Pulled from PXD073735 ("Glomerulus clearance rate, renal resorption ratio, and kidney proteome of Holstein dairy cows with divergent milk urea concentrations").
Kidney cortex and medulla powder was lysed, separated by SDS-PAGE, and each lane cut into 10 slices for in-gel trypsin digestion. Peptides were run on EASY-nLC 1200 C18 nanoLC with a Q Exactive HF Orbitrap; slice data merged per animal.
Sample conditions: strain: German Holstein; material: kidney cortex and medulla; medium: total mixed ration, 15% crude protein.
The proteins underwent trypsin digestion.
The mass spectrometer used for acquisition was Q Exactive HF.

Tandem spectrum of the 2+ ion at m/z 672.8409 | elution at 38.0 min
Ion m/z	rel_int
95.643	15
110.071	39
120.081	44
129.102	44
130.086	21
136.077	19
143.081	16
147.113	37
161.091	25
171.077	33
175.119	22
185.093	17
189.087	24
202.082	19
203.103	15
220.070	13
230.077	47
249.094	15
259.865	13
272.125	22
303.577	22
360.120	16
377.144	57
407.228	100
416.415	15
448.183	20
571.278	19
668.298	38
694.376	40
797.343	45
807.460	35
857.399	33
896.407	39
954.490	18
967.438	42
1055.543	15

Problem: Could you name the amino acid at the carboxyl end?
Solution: Residue: lysine (K).

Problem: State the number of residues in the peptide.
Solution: The peptide has 12 residues.

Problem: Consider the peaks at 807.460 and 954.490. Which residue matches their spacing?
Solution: The distance between the peaks is 147.030, which fits the residue mass of methionine (M) with oxidation, 147.035.

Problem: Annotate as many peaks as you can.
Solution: [(407.228, "y3"), (129.102, "y1-H2O"), (694.376, "y6"), (147.113, "y1"), (807.460, "y7"), (171.077, "b2-H2O"), (161.091, "a2"), (189.087, "b2"), (272.125, "b3-H2O"), (130.086, "y1-NH3"), (136.077, "imm(Y)"), (954.490, "y8"), (1055.543, "y9")]

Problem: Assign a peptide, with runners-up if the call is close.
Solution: TSTTM[Oxidation]LSSLPYK (0.99)
Further peaks fit a co-eluting peptide: NDFAVESYENR/2 at m/z 672.30, with y1 175.119, b2 230.077, b3 377.144, b4 448.183, y5 668.298, y6 797.343, y7 896.407